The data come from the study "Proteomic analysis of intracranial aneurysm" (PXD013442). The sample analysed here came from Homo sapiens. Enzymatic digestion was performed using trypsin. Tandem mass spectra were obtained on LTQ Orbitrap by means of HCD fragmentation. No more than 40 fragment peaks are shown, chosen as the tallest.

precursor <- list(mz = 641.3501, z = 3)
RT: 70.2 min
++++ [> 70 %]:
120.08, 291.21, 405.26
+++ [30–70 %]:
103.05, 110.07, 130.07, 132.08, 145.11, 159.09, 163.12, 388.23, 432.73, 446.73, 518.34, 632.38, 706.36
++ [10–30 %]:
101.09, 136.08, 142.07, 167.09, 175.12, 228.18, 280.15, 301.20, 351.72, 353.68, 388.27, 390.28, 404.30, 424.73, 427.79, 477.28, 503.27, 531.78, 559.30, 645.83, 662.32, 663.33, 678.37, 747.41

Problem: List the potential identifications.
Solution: [iTRAQ4plex]-REEFWLGLDNLNK[iTRAQ4plex]
Confidence: 0.99
Lower-ranked matches: none close

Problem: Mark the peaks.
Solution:
120.08 F immonium
145.11 whole tag
159.09 W immonium
280.15 b3++
291.21 y1+
353.68 b4++
388.23 y2-NH3+
405.26 y2+
446.73 b5++
503.27 b6++
518.34 y3+
531.78 b7++
559.30 b3+
632.38 y4+
645.83 b9++
678.37 a4+
706.36 b4+
747.41 y5+

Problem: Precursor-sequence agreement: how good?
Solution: The calculated m/z equals 641.3507; accordingly, the error equals -0.9 ppm.

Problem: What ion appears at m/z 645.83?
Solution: You are looking at b9++ at m/z 645.83, which corresponds to the first 9 residues (REEFWLGLD), charge 2+.